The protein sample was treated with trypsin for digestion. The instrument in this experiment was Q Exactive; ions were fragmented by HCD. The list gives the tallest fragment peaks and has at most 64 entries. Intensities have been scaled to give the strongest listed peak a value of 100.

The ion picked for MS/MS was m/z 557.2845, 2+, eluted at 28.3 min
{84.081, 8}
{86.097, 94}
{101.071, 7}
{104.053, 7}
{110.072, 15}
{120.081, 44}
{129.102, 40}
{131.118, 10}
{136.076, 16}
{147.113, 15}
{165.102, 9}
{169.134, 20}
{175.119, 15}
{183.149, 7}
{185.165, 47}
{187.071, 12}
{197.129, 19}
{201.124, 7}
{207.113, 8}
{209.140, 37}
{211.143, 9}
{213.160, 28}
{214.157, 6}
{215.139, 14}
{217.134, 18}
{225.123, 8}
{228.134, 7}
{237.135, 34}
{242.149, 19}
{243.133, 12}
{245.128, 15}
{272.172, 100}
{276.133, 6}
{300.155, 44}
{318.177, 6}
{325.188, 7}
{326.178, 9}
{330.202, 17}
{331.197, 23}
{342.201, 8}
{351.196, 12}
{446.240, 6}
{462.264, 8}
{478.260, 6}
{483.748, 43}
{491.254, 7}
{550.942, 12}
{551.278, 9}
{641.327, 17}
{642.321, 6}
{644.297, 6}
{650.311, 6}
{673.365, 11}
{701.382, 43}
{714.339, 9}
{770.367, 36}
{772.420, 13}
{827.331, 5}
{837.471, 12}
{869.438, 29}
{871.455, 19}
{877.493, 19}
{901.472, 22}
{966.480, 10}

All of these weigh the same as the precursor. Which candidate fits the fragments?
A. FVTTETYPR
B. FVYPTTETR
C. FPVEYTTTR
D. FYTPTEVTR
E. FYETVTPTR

C
Per candidate, the matched b and y ions number 4 for A, 3 for B, 8 for C, 3 for D and 3 for E.

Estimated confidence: confident, 99%
Marked peaks:
120.08	Imm-F
483.75	y8++
770.37	y6+
869.44	y7+
217.13	a2+
641.33	y5+
136.08	Imm-Y
175.12	y1+
245.13	b2+
966.48	y8+
478.26	y4+